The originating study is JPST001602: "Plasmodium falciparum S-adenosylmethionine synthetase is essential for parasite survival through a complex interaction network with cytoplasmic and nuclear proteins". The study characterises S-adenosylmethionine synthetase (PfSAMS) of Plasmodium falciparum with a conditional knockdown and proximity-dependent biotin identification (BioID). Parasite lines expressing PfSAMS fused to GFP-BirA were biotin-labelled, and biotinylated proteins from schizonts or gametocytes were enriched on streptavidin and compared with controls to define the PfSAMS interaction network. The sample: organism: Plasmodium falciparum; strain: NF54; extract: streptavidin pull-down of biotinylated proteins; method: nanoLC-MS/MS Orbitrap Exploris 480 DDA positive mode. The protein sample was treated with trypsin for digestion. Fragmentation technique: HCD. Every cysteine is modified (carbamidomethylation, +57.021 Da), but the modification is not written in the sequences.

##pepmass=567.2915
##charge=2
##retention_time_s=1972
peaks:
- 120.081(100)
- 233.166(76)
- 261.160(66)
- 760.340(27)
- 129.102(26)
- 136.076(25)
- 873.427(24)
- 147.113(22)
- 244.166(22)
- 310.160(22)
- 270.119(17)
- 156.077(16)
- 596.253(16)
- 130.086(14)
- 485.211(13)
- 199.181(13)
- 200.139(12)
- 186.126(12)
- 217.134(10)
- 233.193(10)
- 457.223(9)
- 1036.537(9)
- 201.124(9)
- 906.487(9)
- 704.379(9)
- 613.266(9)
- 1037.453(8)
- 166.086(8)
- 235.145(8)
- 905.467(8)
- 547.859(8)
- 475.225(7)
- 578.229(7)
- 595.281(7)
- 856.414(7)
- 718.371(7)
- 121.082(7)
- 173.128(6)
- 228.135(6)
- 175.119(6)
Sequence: LFLFQNTNH (confidence 99%)
Chemical formula: C53H76N14O14 | Calculated mass: 1132.5665 Da | Matched intensity: 53% | Cleavages seen: 6 of 8 | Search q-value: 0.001 | Precursor neutral mass: 1132.568 Da | Cleavage: one end was not made by the enzyme | Order not shown by the fragments: L1-F2, N6-T7
Fragment assignments:
120.081	imm. F
233.166	a2
261.160	b2
760.340	y6
873.427	y7
270.119	y2
156.077	y1
596.253	y5-17
485.211	y4
613.266	y5
121.082	imm. F 13C